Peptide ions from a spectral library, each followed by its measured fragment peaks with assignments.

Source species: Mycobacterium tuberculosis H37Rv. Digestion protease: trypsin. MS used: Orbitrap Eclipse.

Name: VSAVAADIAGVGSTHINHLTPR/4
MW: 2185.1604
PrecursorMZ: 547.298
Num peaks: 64
120.080 16
129.101 39
136.075 18
143.117 19 internal AV-CO
169.097 11 b2-H2O
171.112 18 internal AV
173.128 15
175.118 23 y1
181.661 14
201.122 22 internal DI-CO
226.118 25
229.117 11 internal DI
235.144 26 y4-NH3²⁺
240.134 22 b3-H2O
242.149 11 internal AVA
258.108 15 internal AAD
258.144 14 b3
272.171 15 y2
325.187 24
361.219 25
373.219 10 y3
450.760 34
453.281 13
486.304 14 y4
490.261 93
494.279 16 y8²⁺
565.293 15
588.316 11 y10²⁺
589.330 93
592.300 15
607.824 11 y11-H2O²⁺
614.317 23 b7
616.828 63 y11²⁺
641.837 23
666.372 11
666.860 20
686.366 11 y13-NH3²⁺
693.349 11
694.872 100 y13²⁺
698.376 28
702.412 45
712.435 11
721.881 13 y14-NH3²⁺
722.408 11
730.391 94 y14²⁺
737.403 34 y6
740.431 22
768.494 14
786.932 20 y15²⁺
803.455 25
832.492 31
844.447 30 y16²⁺
850.485 20 y7
879.964 16 y17²⁺
880.467 25 y17²⁺ M+1
882.509 14
900.513 39
915.484 19 y18²⁺
915.981 27 y18²⁺ M+1
920.514 24
938.524 20
1051.613 19
1088.564 11
1232.637 11 y11
ID confidence: 99%

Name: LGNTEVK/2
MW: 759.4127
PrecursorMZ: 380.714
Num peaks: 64
129.102 42 y1-H2O
130.050 19
130.086 18 y1-NH3
136.076 8
143.118 10 a2
147.113 18 y1
153.066 7
157.061 10
158.092 21
171.076 14
171.112 13 b2
175.071 52
175.119 66
179.044 8
181.060 15
181.659 14
182.045 32
185.055 25
199.071 15
216.098 15
221.057 7
221.641 12
231.098 16
238.083 8
242.078 17
246.156 11
246.181 46 y2
255.109 15 internal GNT-H2O
257.161 9 a3
263.071 10
273.120 18 internal GNT
274.188 20
285.158 14 b3
291.672 7
327.130 8 internal NTE-H2O
331.668 8
340.180 13
345.140 9 internal NTE
345.225 13
352.167 12
357.141 9
357.214 22 y3-H2O
368.198 7 b4-H2O
374.170 8
384.152 32
384.235 10
385.138 13
385.221 21
402.162 12 internal GNTE
402.247 60
442.279 37
456.203 8
476.273 14 y4
483.217 12
484.215 7
499.300 100
501.239 8
501.317 25
558.337 88
590.317 20 y5
629.330 8 y6-H2O
630.309 16 y6-NH3
645.364 8
647.337 99 y6
ID confidence: 98%